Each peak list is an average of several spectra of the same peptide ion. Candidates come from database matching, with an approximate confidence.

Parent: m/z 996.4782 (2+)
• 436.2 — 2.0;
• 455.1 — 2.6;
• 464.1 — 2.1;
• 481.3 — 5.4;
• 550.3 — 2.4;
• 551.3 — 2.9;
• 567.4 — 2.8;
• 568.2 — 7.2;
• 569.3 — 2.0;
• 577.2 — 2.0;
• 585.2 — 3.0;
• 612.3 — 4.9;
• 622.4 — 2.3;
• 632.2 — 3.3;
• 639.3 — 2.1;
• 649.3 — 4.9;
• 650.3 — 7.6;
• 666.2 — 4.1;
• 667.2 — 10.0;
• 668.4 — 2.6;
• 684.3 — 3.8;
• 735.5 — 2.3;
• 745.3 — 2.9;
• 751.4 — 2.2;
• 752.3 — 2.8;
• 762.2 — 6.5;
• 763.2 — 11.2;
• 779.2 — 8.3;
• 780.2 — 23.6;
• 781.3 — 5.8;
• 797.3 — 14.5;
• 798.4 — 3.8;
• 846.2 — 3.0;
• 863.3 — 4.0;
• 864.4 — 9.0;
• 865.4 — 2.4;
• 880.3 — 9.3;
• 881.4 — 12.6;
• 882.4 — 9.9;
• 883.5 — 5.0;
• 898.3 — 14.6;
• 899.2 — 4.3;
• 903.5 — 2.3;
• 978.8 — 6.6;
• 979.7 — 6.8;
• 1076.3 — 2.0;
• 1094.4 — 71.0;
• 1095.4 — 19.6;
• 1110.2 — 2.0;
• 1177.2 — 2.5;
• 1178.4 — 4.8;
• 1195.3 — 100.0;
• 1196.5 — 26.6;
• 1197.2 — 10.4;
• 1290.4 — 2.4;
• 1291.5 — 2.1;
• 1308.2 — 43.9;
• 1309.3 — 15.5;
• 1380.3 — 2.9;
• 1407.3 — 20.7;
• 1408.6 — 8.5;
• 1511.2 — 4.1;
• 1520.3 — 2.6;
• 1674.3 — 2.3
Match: GENGNLVITPDGNVMYNGK (99%)
Calculated mass: 1990.9418 Da; Explained intensity: 76%; Source protein: Uncharacterized protein YggN (yggN, P0ADS9); Protein positions: 43-61; Taxon: Escherichia coli
Fragment matches: 612.3 (y_5), 1094.4 (y_10), 1195.3 (y_11), 1308.2 (y_12), 1407.3 (y_13), 903.5 (y_17++), 585.2 (b_6), 684.3 (b_7), 797.3 (b_8), 898.3 (b_9), 464.1 (y_4-NH3), 864.4 (y_8-H2O), 1076.3 (y_10-H2O), 1178.4 (y_11-NH3), 1290.4 (y_12-H2O), 455.1 (b_5-NH3), 568.2 (b_6-NH3), 666.2 (b_7-H2O), 667.2 (b_7-NH3), 779.2 (b_8-H2O), 780.2 (b_8-NH3), 880.3 (b_9-H2O), 881.4 (b_9-NH3), 569.3 (b_6-NH3 13C), 781.3 (b_8-NH3 13C), 798.4 (b_8 13C), 865.4 (y_8-H2O 13C), 899.2 (b_9 13C), 1095.4 (y_10 13C), 1196.5 (y_11 13C), 1309.3 (y_12 13C)

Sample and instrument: Species: Escherichia coli. Fragmented by CID. Expect fragment mass errors of up to 0.5 m/z.